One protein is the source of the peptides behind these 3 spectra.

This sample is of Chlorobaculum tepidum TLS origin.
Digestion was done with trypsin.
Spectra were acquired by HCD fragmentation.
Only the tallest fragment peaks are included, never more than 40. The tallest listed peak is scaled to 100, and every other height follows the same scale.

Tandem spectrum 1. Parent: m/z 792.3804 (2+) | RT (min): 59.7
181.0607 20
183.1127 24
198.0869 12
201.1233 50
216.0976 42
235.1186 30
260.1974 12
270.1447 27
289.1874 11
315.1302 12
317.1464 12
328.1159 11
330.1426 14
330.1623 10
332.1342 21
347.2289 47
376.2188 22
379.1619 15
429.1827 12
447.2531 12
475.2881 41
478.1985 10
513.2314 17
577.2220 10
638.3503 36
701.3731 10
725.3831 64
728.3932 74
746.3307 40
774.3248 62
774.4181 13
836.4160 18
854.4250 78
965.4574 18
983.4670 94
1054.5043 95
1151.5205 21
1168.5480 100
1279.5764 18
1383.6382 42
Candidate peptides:
1) VTSQNAEESYQSLK, very strong
Peak assignments:
1168.5480  y10
1054.5043  y9
983.4670  y8
854.4250  y7
725.3831  y6
201.1233  b2
347.2289  y3
1383.6382  y12
216.0976  internal-SQ
475.2881  y4
638.3503  y5
270.1447  b3-H2O
183.1127  b2-H2O
1151.5205  y10-NH3
965.4574  y8-H2O
1279.5764  y11-NH3
836.4160  y7-H2O
513.2314  b5-NH3
379.1619  internal-SYQ
330.1426  internal-SQN
315.1302  internal-NAE
198.0869  internal-SQ-H2O
317.1464  internal-TSQ
260.1974  y2

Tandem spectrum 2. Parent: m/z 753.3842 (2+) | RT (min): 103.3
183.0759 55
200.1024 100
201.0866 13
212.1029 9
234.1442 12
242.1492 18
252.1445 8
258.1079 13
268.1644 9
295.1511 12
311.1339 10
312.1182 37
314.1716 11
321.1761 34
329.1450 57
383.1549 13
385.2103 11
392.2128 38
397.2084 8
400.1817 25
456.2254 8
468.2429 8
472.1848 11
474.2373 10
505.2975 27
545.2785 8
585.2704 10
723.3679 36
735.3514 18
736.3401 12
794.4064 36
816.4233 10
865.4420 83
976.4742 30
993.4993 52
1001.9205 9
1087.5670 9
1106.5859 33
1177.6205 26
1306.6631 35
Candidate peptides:
1) AQEALQAASMLASSK, very strong
Peak assignments:
200.1024  b2
865.4420  y9
329.1450  b3
183.0759  b2-NH3
993.4993  y10
392.2128  y4
312.1182  b3-NH3
723.3679  y7
794.4064  y8
1306.6631  y13
321.1761  y3
1106.5859  y11
976.4742  y10-NH3
505.2975  y5
1177.6205  y12
400.1817  b4
242.1492  internal-LQ
201.0866  internal-EA
383.1549  b4-NH3
258.1079  internal-QE
234.1442  y2
314.1716  internal-EAL
311.1339  b3-H2O
545.2785  y11-NH3(2+)

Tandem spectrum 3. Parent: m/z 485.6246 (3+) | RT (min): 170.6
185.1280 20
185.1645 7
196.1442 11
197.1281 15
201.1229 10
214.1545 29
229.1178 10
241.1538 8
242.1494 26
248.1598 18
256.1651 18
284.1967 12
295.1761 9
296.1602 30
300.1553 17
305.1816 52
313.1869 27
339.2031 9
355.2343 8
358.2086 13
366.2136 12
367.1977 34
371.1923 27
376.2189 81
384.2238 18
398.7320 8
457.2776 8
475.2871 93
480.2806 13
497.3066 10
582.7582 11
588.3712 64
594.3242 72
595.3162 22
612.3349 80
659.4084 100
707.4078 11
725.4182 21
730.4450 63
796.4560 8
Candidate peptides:
1) QIAALDIAALVAGTK, very strong
Peak assignments:
659.4084  y7
475.2871  y5
376.2189  y4
612.3349  b6
594.3242  b6-H2O
588.3712  y6
730.4450  y8
305.1816  y3
367.1977  b4-NH3
296.1602  b3-NH3
214.1545  a2
371.1923  internal-AALD
313.1869  b3
242.1494  b2
725.4182  b7
185.1280  internal-IA
384.2238  b4
256.1651  internal-IAA
248.1598  y2
300.1553  internal-ALD
358.2086  y4-H2O
480.2806  b5-NH3
284.1967  internal-ALV
366.2136  b4-H2O
707.4078  b7-H2O
229.1178  internal-LD
201.1229  internal-LD-CO
497.3066  b5
295.1761  b3-H2O
796.4560  b8
457.2776  y5-H2O
355.2343  internal-AALV

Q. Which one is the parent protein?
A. Probable chaperone protein ClpB 2 (clpB2, Q8KA87).

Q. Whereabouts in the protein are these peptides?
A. AQEALQAASMLASSK (12-26), VTSQNAEESYQSLK (152-165), QIAALDIAALVAGTK (239-253).

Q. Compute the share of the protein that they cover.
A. 44 of 442 amino acid residues (10%).